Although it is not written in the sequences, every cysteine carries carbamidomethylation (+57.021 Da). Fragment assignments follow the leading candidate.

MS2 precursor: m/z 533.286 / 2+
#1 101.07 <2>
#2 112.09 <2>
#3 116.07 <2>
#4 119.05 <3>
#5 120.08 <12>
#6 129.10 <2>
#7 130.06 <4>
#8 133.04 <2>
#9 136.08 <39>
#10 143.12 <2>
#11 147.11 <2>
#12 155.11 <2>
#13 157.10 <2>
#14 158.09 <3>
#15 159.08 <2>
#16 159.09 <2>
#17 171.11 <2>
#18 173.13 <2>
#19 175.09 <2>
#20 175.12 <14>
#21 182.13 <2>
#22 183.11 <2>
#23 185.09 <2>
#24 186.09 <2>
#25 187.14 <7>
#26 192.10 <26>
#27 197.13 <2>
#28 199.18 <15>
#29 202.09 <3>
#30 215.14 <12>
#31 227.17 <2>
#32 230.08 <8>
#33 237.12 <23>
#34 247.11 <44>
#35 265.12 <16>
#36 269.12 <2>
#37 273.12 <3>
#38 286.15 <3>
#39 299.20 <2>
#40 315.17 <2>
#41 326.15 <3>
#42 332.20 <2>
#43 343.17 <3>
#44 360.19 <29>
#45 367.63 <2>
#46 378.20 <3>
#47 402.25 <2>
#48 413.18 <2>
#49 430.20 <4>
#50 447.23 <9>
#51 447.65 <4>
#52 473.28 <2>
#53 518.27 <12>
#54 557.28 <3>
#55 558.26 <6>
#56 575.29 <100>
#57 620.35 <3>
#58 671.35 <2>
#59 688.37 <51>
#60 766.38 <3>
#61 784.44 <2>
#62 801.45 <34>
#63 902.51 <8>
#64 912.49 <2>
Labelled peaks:
- y(1), 175.12
- y(4), 447.23
- y(5), 518.27
- y(6), 575.29
- y(7), 688.37
- y(8), 801.45
- y(9), 902.51
- b(2), 265.12
- b(3), 378.20
- y(1)-NH3, 158.09
- y(2)-NH3, 286.15
- y(3)-NH3, 343.17
- y(4)-NH3, 430.20
- y(6)-H2O, 557.28
- y(6)-NH3, 558.26
- y(7)-NH3, 671.35
- y(8)-NH3, 784.44
- b(2)-H2O, 247.11
- b(3)-H2O, 360.19
- a(2), 237.12
- int IG-CO, 143.12
- int AS, 159.08
- int IG, 171.11
- int GQ, 186.09
- int TL-CO, 187.14
- int TL-H2O, 197.13
- int LI-CO, 199.18
- int TL, 215.14
- int LI, 227.17
- int SGQ, 273.12
- imm Q, 101.07
- imm R-NH3, 112.09
- imm Y, 136.08
Matches: {"YTLIGASGQR": 0.99}
Mods: none | Formula: C46H76N14O15 | Matched intensity: 81% | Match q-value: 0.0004 | Protein: Complement C3 (C3, P01024) | Position in protein: 535-544 | Neutral mass: 1064.557 Da | Cleavage: one end was not made by the enzyme | Order not shown by the fragments: S7-Q9

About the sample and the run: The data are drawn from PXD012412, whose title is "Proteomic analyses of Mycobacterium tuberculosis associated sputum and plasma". The study covers Mycobacterium tuberculosis and Homo sapiens. Experimental condition: extract: FASP tryptic digest. Protein digestion was performed with trypsin. Run on Q Exactive, fragmented with HCD.